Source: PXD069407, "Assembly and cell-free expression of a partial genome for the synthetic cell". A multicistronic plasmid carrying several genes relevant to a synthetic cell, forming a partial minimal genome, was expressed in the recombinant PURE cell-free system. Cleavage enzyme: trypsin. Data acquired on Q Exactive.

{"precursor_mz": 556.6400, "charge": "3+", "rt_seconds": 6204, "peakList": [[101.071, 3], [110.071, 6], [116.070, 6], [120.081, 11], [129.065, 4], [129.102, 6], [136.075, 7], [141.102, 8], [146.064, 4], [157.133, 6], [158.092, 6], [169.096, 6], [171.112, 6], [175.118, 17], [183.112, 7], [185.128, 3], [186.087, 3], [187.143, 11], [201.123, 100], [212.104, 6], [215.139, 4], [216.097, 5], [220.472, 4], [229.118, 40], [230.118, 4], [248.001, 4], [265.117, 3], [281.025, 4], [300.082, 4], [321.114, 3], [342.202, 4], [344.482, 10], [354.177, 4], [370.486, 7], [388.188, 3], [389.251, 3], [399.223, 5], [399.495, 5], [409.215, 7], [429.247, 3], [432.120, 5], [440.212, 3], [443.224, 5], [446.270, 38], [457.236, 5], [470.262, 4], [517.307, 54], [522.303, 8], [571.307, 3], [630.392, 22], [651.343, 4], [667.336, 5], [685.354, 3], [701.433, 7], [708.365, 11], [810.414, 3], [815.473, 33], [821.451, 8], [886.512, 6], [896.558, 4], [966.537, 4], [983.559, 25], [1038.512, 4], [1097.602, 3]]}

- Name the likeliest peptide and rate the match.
  DLLGATNPANALAGTLR (0.99)

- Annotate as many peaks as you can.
  101.071: internal-GA-CO; 129.065: internal-GA; 141.102: internal-PA-CO; 157.133: internal-AL-CO; 158.092: y_1-NH3; 169.096: internal-PA; 171.112: internal-LG; 175.118: y_1; 185.128: internal-AL; 186.087: internal-AN; 187.143: internal-TL-CO; 201.123: a_2; 212.104: internal-NP; 215.139: internal-TL; 216.097: internal-TN; 229.118: b_2; 342.202: b_3; 354.177: internal-PANA; 389.251: y_3; 399.223: b_4; 429.247: y_4-NH3; 446.270: y_4; 470.262: b_5; 517.307: y_5; 571.307: b_6; 630.392: y_6; 667.336: b_7-H2O; 685.354: b_7; 701.433: y_7; 815.473: y_8; 886.512: y_9; 966.537: y_10-NH3; 983.559: y_10; 1038.512: b_11; 1097.602: y_11

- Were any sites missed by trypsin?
  No missed sites.

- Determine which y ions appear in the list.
  y1, y3, y4, y5, y6, y7, y8, y9, y10 and y11.

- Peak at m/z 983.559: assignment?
  Assignment for m/z 983.559: y_10, i.e. the last 10 residues (PANALAGTLR), charge 1+.